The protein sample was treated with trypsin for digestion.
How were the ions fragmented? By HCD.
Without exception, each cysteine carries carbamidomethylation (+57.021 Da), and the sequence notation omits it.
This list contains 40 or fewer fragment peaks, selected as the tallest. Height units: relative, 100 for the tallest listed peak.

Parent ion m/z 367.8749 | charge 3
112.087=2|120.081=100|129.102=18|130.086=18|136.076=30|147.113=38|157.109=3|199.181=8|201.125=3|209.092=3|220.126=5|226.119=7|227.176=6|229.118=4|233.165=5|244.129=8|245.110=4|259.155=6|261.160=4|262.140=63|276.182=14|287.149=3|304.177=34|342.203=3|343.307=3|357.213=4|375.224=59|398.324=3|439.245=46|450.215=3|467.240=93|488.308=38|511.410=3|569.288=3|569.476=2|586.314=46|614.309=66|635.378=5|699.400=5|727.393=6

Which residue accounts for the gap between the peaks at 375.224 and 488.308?
Gap of 113.084 observed, consistent with residue mass 113.084 for leucine or isoleucine (L/I).

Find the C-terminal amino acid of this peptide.
It is lysine (K).

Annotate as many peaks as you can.
y1 +K: 147.113
y2 +D: 262.140
y3 +L: 375.224
y4 +L: 488.308
y5 +F: 635.378
b2 +RF: 304.177
b3 +Y: 467.240
b4 +F: 614.309
b5 +L: 727.393
y1-H2O: 129.102
y1-NH3: 130.086
y2-H2O: 244.129
y2-NH3: 245.110
y3-H2O: 357.213
b2-NH3: 287.149
b3-NH3: 450.215
a2: 276.182
a3: 439.245
a4: 586.314
a5: 699.400
int(LL-CO): 199.181
int(LD-CO): 201.125
int(LL): 227.176
int(LD): 229.118
int(FL-CO): 233.165
int(FL): 261.160
int(LLD): 342.203
imm(R-NH3): 112.087
imm(F): 120.081
imm(Y): 136.076

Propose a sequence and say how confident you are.
RFYFLLDK
Conf.: 99%
Other candidates: none

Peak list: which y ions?
y1, y2, y3, y4 and y5.

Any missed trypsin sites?
Missed after R1; count 1.